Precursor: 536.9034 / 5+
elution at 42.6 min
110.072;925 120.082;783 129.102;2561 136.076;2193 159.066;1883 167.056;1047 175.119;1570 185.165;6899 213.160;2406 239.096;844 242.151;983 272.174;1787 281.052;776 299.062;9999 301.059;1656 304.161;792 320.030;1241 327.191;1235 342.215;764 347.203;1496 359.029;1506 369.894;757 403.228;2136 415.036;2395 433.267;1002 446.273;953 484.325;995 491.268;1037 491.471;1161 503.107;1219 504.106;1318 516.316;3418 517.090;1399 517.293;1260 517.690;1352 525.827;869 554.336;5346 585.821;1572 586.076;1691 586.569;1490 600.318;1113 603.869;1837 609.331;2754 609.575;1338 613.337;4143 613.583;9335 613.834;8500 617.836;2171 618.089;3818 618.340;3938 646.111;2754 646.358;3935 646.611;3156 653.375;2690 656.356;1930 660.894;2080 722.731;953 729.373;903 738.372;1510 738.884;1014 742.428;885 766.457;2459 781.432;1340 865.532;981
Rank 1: VLQDDKKLQEYNVGGKVIHLVER (prob. 99%)
Formula: C119H198N34O36
Theoretical neutral mass: 2679.4708 Da
Mass error: +3.7 ppm
Intensity explained: 32%
From protein: Large proline-rich protein BAG6 (BAG6, P46379)
Protein's organism: Homo sapiens
Stretches of unproven order: Q3-E10, G15-K16
Peak assignments: {"110.072": "immonium H", "136.076": "immonium Y", "175.119": "y1", "185.165": "a2", "213.160": "b2", "304.161": "y2", "327.191": "y5²⁺", "342.215": "int. VGGK", "369.894": "y10³⁺", "403.228": "y3", "433.267": "y7²⁺", "516.316": "y4", "517.090": "y22⁵⁺", "517.293": "y22⁵⁺ iso1", "525.827": "y9²⁺", "554.336": "y10²⁺", "603.869": "y11²⁺", "653.375": "y5", "660.894": "y12²⁺", "729.373": "b12-NH3²⁺", "742.428": "y13²⁺", "766.457": "y6", "865.532": "y7"}

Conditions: The sample analysed here came from Homo sapiens. Proteolysis: trypsin. Acquired with HCD fragmentation.